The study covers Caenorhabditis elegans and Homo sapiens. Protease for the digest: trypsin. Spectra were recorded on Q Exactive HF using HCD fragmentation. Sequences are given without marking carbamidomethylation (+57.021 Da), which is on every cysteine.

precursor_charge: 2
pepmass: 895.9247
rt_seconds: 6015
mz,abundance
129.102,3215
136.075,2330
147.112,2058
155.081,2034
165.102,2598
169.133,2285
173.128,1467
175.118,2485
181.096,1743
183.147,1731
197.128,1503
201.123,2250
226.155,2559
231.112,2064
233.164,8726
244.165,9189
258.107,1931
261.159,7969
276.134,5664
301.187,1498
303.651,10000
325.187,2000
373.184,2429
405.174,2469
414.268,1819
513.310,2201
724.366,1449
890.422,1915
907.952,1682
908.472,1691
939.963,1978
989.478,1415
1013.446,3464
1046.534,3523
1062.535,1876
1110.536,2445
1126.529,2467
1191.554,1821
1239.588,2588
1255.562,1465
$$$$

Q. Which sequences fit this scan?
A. IFFQELCEYM[+15.9949]GLPK
How sure: very strong

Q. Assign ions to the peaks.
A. {"147.112": "y1", "244.165": "y2", "414.268": "y4", "724.366": "y6", "1013.446": "y8", "1126.529": "y9", "1255.562": "y10", "261.159": "b2", "129.102": "y1-H2O", "226.155": "y2-H2O", "233.164": "a2", "405.174": "int FQE", "136.075": "imm. Y"}

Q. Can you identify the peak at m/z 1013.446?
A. m/z 1013.446 = y8; the last 8 residues (CEYMGLPK), charge 1+.